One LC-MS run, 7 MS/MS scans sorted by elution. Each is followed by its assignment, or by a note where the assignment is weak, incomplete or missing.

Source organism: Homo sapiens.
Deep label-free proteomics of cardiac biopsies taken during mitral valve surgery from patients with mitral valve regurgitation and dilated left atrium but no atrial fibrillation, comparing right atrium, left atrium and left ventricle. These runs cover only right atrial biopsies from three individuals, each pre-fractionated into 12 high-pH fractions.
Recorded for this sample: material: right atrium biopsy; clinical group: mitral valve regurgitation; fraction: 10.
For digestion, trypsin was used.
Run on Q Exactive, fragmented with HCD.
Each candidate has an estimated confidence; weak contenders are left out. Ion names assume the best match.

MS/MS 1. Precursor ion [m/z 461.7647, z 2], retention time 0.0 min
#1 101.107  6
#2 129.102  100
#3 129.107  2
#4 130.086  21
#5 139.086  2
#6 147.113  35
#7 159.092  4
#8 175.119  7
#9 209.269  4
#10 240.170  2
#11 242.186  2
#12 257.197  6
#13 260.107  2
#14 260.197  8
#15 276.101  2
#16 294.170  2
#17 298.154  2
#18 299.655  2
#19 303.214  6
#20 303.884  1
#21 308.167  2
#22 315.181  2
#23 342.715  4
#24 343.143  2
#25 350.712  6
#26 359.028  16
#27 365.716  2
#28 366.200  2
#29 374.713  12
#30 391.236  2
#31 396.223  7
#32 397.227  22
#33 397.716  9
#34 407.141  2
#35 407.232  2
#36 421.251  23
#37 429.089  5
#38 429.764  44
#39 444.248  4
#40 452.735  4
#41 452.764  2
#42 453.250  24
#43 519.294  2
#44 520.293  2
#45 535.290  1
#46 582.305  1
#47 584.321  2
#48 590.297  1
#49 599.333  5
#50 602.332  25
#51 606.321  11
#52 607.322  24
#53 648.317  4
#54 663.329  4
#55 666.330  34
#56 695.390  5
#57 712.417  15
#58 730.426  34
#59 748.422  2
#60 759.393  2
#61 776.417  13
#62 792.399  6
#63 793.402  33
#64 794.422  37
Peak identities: y1 147.113, y2 260.197, y3 391.236, y4 519.294, y5 666.330, y6 794.422, y6^2 397.716, b2 257.197, b5 663.329, b6 776.417, y1-18 129.102, y1-17 130.086, y2-18 242.186, y5-64 602.332, y6-64 730.426, y6-64^2 365.716, b2-17 240.170, b5-64 599.333, b6-64 712.417, b6-17 759.393, a1 101.107, a6 748.422, precursor-64^2 429.764, precursor-17^2 453.250, int M[Oxidation]QM 407.141
Possible peptides:
1. KKM[Oxidation]QMLK (confidence 0.65)
2. KKMQM[Oxidation]LK (confidence 0.35)

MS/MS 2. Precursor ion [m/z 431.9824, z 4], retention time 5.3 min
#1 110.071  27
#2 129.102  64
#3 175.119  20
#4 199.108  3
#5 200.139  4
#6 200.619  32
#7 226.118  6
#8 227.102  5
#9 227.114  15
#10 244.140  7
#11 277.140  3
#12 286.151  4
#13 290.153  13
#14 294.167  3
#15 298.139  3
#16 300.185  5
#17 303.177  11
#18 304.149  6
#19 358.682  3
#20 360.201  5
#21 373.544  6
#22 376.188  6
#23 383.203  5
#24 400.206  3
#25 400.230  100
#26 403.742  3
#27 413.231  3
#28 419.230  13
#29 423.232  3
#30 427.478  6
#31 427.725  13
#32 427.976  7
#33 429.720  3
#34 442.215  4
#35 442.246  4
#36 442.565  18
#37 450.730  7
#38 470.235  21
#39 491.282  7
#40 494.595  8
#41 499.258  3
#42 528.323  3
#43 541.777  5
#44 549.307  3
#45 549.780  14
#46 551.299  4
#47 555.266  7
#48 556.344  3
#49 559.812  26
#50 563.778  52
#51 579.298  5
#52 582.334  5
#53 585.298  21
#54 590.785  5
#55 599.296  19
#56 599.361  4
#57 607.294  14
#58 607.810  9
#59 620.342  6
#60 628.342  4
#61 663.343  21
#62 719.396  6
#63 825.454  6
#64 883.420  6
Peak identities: y1 175.119, y2 303.177, y3 400.230, y3^2 200.619, y4 528.323, y5 599.361, y5^2 300.185, y7 825.454, y7^2 413.231, y8^2 491.282, y9^2 559.812, y9^3 373.544, y10^2 628.342, y10^3 419.230, y12^3 494.595, b2 244.140, b4 470.235, b5 607.294, b5^2 304.149, b7^2 450.730, b8^2 499.258, b9^2 563.778, b9^3 376.188, b10^2 599.296, b11^2 663.343, b11^3 442.565, y2-17 286.151, y3-17 383.203, y5-17 582.334, y9-17^2 551.299, b2-17 227.114, b7-17 883.420, b7-17^2 442.215, b9-17^2 555.266, b10-17^2 590.785, a5 579.298, precursor-18^4 427.478, precursor-17^4 427.725, int PE-28 199.108, int AK 200.139, int PQ 226.118, int PE 227.102, int HR 294.167, int PEA 298.139, imm H 110.071, precursor-17^4 iso1 427.976
Possible peptides:
1. SRPEHHRPEAKPQR (confidence 0.99)
Modifications: none
Elemental formula: C72H117N29O21
Species: Homo sapiens

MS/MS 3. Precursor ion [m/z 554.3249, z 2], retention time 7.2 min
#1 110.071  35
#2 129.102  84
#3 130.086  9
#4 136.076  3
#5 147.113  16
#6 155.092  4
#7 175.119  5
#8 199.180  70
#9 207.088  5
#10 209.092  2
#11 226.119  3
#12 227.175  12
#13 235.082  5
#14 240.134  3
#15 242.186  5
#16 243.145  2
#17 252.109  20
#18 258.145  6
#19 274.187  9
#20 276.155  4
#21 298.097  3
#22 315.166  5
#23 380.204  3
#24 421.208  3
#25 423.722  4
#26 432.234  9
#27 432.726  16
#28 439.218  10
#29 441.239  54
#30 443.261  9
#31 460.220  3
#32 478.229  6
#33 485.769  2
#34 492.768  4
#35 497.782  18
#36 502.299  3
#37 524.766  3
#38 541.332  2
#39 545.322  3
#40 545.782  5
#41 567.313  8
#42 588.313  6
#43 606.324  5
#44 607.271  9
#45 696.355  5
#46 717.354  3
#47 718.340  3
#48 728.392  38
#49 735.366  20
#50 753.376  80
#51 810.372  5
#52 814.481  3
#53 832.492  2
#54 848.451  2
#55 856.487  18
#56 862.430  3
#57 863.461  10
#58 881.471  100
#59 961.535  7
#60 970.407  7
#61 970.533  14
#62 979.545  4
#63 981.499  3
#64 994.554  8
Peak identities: y1 147.113, y2 276.155, y3 439.218, y4 567.313, y5 696.355, y6 753.376, y7 881.471, y7^2 441.239, y8 994.554, y8^2 497.782, b2 227.175, b5 541.332, b7 832.492, b8 961.535, y1-18 129.102, y1-17 130.086, y2-18 258.145, y3-18 421.208, y6-18 735.366, y7-18 863.461, y7-18^2 432.234, y7-17^2 432.726, b7-18 814.481, a2 199.180, precursor-18^2 545.322, int IK 242.186, int KGE 315.166, int KGEK 443.261, int GEKY 478.229, imm Y 136.076
Possible peptides:
1. LIKGEKYEK (confidence 0.99)
Modifications: none
Elemental formula: C51H86N12O15
Species: Homo sapiens

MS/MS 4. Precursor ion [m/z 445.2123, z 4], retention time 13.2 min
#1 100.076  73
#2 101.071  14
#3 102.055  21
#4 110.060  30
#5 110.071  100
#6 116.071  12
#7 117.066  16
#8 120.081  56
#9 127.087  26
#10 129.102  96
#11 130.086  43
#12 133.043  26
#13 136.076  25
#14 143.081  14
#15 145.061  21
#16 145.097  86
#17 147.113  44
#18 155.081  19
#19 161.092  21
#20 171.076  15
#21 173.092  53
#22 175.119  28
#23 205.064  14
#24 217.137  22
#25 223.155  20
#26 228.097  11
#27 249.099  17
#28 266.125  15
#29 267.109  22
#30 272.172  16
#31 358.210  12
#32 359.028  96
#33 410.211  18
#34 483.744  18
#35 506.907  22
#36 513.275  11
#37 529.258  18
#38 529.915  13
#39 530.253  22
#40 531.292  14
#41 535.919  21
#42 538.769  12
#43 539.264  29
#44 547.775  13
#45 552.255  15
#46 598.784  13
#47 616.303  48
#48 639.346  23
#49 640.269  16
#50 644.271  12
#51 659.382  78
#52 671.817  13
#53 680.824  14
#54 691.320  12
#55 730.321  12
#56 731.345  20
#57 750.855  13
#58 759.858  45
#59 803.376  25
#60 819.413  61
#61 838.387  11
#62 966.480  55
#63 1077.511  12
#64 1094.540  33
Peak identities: y1 147.113, y6 659.382, y7 819.413, y7^2 410.211, y8 966.480, y8^2 483.744, y9 1094.540, y9^2 547.775, y10^2 616.303, y11^2 680.824, y12^2 731.345, y13^2 759.858, y13^3 506.907, y14^2 803.376, y14^3 535.919, b2 173.092, y1-18 129.102, y1-17 130.086, y9-17 1077.511, y9-18^2 538.769, y9-17^2 539.264, y11-18^2 671.817, y13-18^2 750.855, b2-18 155.081, a2 145.097, int SG-28 117.066, int SG 145.061, int EH-18 249.099, int HQ 266.125, int EH 267.109, imm Q 101.071, imm E 102.055, imm H 110.071, imm F 120.081, imm C(cam) 133.043
Possible peptides:
1. ATSGTEHQFC[Carbamidomethyl]GGRLEK (confidence 0.99)
Modifications: carbamidomethylation on C10
Elemental formula: C73H116N24O26S
Species: Homo sapiens

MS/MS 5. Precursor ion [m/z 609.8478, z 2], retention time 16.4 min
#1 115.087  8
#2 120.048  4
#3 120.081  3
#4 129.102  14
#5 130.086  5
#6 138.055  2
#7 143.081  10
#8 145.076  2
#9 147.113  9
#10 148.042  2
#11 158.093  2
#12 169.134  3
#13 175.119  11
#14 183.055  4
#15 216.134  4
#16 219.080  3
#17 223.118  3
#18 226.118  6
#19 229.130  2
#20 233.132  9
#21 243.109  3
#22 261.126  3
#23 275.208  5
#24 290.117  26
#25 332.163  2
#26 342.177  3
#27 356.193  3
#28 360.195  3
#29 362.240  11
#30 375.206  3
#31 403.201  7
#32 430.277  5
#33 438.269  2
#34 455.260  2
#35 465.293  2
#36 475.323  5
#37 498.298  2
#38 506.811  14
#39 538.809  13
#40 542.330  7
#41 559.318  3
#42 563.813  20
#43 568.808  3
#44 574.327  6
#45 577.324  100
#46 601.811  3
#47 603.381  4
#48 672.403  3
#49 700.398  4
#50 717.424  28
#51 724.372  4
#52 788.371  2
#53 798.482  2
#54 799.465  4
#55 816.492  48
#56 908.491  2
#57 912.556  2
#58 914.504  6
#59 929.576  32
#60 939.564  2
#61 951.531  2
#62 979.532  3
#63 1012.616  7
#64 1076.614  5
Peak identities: y1 147.113, y2 275.208, y3 362.240, y4 475.323, y5 603.381, y6 717.424, y7 816.492, y8 929.576, y8^2 465.293, y9 1076.614, y9^2 538.809, y10^2 574.327, b2 143.081, b3 290.117, b4 403.201, y1-18 129.102, y1-17 130.086, y6-17 700.398, y7-18 798.482, y7-17 799.465, y8-17 912.556, y9-64 1012.616, y9-64^2 506.811, y10-64^2 542.330, b3-64 226.118, b5-64 438.269, a2 115.087, a4 375.206, int SK 216.134, int AM[Oxidation] 219.080, int M[Oxidation]I-28 233.132, int NQ 243.109, int M[Oxidation]I 261.126, int AM[Oxidation]I 332.163, int VNQ 342.177, int NQL 356.193, int M[Oxidation]IV 360.195, int IVNQ 455.260
Possible peptides:
1. AAM[Oxidation]IVNQLSKK (confidence 0.99)
Modifications: oxidation on M3
Elemental formula: C52H95N15O16S
Species: Homo sapiens
Probable second peptide in the scan: M[Oxidation]RNQLELAAR [z=2] - y1 175.119, y4 430.277, y5 559.318, y6 672.403, b6 788.371, y8 914.504

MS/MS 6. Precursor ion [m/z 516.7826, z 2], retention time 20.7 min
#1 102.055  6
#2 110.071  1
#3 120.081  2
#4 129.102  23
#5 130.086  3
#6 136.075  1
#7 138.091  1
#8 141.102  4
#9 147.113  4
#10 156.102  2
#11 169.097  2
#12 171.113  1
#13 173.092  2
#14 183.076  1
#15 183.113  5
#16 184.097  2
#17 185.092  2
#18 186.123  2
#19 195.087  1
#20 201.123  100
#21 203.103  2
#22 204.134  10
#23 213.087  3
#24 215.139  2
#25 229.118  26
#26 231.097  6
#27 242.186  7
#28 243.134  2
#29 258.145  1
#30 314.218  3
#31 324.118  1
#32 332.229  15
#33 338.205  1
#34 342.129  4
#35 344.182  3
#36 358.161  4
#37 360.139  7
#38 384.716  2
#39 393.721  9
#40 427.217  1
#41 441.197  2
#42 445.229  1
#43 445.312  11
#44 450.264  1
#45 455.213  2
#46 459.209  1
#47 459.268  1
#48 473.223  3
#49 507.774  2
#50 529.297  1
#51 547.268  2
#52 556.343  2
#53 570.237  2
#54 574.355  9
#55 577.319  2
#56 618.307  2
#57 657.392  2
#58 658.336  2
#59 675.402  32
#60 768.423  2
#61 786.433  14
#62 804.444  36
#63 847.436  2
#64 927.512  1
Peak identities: y1 147.113, y2 204.134, y3 332.229, y4 445.312, y5 574.355, y6 675.402, y6^2 338.205, y7 804.444, y8^2 459.268, b2 229.118, b3 358.161, b4 459.209, y1-18 129.102, y1-17 130.086, y2-18 186.123, y3-18 314.218, y5-18 556.343, y6-18 657.392, y7-18 786.433, y7-18^2 393.721, y8-18^2 450.264, b4-18 441.197, b5-18 570.237, a2 201.123, precursor-18^2 507.774, int ET-28 203.103, int ET-18 213.087, int LE-28 215.139, int ET 231.097, int IK 242.186, int LE 243.134, int ETE-18 342.129, int LET 344.182, int ETE 360.139, int LETE 473.223, imm E 102.055
Possible peptides:
1. DLETEIKGK (confidence 0.99)
Modifications: none
Elemental formula: C44H77N11O17
Species: Homo sapiens

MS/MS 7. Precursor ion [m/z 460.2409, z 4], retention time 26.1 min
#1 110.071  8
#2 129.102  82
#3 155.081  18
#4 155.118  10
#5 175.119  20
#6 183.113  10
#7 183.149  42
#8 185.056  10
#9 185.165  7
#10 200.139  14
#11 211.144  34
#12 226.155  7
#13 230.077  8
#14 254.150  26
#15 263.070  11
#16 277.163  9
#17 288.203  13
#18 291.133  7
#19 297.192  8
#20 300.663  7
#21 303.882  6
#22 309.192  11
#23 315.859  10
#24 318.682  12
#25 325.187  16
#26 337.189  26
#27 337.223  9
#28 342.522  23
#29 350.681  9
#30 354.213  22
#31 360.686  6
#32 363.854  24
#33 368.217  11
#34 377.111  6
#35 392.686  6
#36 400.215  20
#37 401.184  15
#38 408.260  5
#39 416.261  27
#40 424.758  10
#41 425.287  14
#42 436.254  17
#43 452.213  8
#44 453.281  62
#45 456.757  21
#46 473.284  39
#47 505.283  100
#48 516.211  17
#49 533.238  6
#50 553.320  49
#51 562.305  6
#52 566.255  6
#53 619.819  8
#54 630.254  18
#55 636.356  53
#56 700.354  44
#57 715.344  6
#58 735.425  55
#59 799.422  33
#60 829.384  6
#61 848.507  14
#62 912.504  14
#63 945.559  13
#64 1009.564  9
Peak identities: y1 175.119, y2 288.203, y3 416.261, y4 553.320, y4^2 277.163, y5 700.354, y5^2 350.681, y6 799.422, y6^2 400.215, y7 912.504, y7^2 456.757, y8 1009.564, y8^2 505.283, y8^3 337.189, y9^2 562.305, y10^2 619.819, b2 200.139, b3 297.192, b4 354.213, b5 453.281, b6^2 300.663, b7 715.344, b8 829.384, y5-64 636.356, y5-64^2 318.682, y6-64 735.425, y6-64^2 368.217, y7-64 848.507, y7-64^2 424.758, y8-64 945.559, y8-64^2 473.284, b2-17 183.113, b5-17 436.254, a5 425.287, int PG 155.081, int PL-28 183.149, int PL 211.144, int DN 230.077, int PGV 254.150, int M[Oxidation]D 263.070, int NPL 325.187, int M[Oxidation]DN 377.111, int PGVM[Oxidation] 401.184, int PGVM[Oxidation]D 516.211, int PGVM[Oxidation]DN 630.254, imm H 110.071
Possible peptides:
1. KAPGVM[Oxidation]DNPLVM[Oxidation]HQLR (confidence 0.99)
Modifications: oxidation on M6 and oxidation on M12
Elemental formula: C78H132N24O23S2
Species: Homo sapiens